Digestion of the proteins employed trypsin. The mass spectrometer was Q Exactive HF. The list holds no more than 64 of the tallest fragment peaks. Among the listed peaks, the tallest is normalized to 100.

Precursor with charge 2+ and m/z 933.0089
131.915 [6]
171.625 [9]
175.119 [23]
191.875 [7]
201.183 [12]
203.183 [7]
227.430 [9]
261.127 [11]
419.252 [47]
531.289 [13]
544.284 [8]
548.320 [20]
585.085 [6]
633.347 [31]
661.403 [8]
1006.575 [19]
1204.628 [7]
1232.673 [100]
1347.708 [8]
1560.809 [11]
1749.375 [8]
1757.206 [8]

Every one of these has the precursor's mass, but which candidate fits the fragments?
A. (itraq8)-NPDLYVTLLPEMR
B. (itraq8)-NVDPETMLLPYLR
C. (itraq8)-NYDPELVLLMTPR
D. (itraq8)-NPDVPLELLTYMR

(itraq8)-NVDPETMLLPYLR, option B. Ion types: b and y; matched: 2 for A, 9 for B, 2 for C and 2 for D.

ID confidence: 0.99
Annotation:
- 175.119: y1
- 419.252: b1
- 531.289: y4-NH3
- 548.320: y4
- 633.347: b3
- 661.403: y5
- 1006.575: y8
- 1204.628: b8
- 1232.673: y10
- 1347.708: y11
- 1560.809: b11-NH3